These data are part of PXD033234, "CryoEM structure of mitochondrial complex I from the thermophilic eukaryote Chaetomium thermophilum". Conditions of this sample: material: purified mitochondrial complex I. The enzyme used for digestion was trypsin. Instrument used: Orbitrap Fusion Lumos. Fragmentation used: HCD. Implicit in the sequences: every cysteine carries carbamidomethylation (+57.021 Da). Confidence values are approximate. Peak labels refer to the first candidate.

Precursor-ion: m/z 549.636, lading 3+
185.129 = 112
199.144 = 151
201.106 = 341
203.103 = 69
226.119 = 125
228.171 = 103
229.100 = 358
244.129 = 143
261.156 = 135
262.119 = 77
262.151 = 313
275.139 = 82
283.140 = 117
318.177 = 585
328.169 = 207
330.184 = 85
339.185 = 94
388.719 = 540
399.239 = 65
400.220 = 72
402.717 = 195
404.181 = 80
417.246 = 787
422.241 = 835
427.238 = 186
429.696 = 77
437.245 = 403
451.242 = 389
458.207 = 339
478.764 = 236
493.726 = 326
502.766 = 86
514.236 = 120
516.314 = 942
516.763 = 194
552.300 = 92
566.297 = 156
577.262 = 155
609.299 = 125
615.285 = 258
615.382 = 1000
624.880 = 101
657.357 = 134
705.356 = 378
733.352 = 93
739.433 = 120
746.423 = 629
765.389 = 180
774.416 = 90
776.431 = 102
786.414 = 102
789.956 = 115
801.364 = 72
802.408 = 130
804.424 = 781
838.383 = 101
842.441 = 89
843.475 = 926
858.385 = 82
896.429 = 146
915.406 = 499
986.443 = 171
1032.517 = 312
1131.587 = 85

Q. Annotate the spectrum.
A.
199.144 → int(VV)
201.106 → int(PM-CO)
228.171 → b2
229.100 → int(PM)
244.129 → y2-NH3
261.156 → y2
318.177 → y3
328.169 → int(PMV)
330.184 → int(MVV)
400.220 → y4-NH3
402.717 → b7++
417.246 → y4
422.241 → y8++
427.238 → int(PMVV)
451.242 → b8++
516.314 → y5
516.763 → b9++
566.297 → b10++
615.382 → y6
657.357 → b6
746.423 → y7
774.416 → y14++
776.431 → a7
786.414 → b7-H2O
804.424 → b7
843.475 → y8
1032.517 → b9
1131.587 → b10

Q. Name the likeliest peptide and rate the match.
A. VKDKDAFPMVVVGNK, 0.99